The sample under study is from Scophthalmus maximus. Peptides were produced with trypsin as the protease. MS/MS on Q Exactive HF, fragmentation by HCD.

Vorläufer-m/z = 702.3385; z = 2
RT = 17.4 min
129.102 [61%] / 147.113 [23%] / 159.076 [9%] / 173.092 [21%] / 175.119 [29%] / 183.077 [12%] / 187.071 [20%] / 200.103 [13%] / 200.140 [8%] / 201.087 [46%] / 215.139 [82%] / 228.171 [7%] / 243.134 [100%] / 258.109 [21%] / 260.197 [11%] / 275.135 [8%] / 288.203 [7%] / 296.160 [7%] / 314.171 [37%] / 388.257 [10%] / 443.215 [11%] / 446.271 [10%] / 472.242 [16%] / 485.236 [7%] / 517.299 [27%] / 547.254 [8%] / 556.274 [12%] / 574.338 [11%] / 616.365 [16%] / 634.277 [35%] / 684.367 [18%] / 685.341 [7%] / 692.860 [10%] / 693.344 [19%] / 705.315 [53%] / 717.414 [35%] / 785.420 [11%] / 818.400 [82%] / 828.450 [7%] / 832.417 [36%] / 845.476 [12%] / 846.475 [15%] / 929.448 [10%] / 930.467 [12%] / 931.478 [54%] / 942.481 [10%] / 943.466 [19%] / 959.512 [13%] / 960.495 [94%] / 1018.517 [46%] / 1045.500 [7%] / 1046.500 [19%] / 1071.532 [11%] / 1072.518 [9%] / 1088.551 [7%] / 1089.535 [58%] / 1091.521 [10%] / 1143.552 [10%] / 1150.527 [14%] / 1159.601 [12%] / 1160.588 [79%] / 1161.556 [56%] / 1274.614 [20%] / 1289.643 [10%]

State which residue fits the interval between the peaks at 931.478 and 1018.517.
Between the peaks lies a gap of 87.039, matching serine (S), for which the residue mass is 87.032.

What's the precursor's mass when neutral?
The value is 1402.662 Da, the product of (m/z − 1.00728) and 2.

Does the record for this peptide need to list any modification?
No, there is none to report.

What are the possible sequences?
1) GEAQSILASEQDR, probability 99%

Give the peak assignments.
y7	818.400
y8	931.478
y6	705.315
y9	1018.517
y5	634.277
y1	175.119
b3	258.109
b2	187.071
a2	159.076
Probable co-eluting peptide: LEAENQTVEQLK [z=2] - y1 147.113, b2 243.134, y2 260.197, b3 314.171, y3 388.257, b4 443.215, y4 517.299, y5 616.365, y6 717.414, y7 845.476, y8 959.512, y9 1088.551, y10 1159.601